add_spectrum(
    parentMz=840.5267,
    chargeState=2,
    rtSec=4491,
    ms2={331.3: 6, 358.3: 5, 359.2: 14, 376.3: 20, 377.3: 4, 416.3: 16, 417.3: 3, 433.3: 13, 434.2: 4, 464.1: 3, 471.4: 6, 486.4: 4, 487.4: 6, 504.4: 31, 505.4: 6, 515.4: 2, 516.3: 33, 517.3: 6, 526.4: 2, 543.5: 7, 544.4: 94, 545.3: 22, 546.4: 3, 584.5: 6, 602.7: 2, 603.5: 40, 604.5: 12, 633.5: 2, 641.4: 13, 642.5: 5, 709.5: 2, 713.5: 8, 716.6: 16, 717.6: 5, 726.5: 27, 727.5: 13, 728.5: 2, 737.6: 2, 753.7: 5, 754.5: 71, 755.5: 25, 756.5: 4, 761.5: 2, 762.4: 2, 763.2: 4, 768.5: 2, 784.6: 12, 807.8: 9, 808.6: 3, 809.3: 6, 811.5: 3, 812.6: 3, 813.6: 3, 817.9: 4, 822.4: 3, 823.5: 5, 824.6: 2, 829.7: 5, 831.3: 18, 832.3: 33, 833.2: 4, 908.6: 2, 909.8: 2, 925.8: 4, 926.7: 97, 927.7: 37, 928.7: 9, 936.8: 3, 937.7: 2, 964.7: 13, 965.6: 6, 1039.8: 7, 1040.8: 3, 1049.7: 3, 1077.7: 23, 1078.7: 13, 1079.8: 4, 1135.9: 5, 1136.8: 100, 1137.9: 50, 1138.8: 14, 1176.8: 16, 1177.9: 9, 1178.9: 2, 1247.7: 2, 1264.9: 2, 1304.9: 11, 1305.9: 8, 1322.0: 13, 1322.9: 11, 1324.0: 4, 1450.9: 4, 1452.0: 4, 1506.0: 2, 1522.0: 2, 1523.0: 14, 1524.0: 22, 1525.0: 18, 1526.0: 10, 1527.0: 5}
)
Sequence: [TMT6plex]-EGQPLPLIVQK[TMT6plex] (very strong)
Formula: C72[13C]8H136N16[15N]2O20
Monoisotopic mass: 1679.0387 Da
Explained intensity: 73%
Bonds covered: 10 of 10
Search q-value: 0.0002
Assigned peaks:
331.3 → a1
358.3 → y1-H2O
359.2 → b1
376.3 → y1
377.3 → y1 M+1
416.3 → b2
417.3 → b2 M+1
486.4 → y2-H2O
487.4 → y2-NH3
504.4 → y2
505.4 → y2 M+1
516.3 → a3
526.4 → b3-H2O
544.4 → b3
545.3 → b3 M+1
603.5 → y3
604.5 → y3 M+1
641.4 → b4
642.5 → b4 M+1
716.6 → y4
717.6 → y4 M+1
726.5 → a5
754.5 → b5
755.5 → b5 M+1
823.5 → a6
829.7 → y5
926.7 → y6
927.7 → y6 M+1
964.7 → b7
965.6 → b7 M+1
1039.8 → y7
1040.8 → y7 M+1
1049.7 → a8
1077.7 → b8
1078.7 → b8 M+1
1136.8 → y8
1137.9 → y8 M+1
1176.8 → b9
1177.9 → b9 M+1
1264.9 → y9
1304.9 → b10
1305.9 → b10 M+1
1322.0 → y10
1322.9 → y10 M+1

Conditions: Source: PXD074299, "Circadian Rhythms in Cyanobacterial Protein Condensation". Sample from Synechococcus elongatus PCC 7942 = FACHB-805. Protease for the digest: trypsin. Acquisition: CID on Orbitrap Fusion Lumos. Fragment tolerance: 0.5 m/z.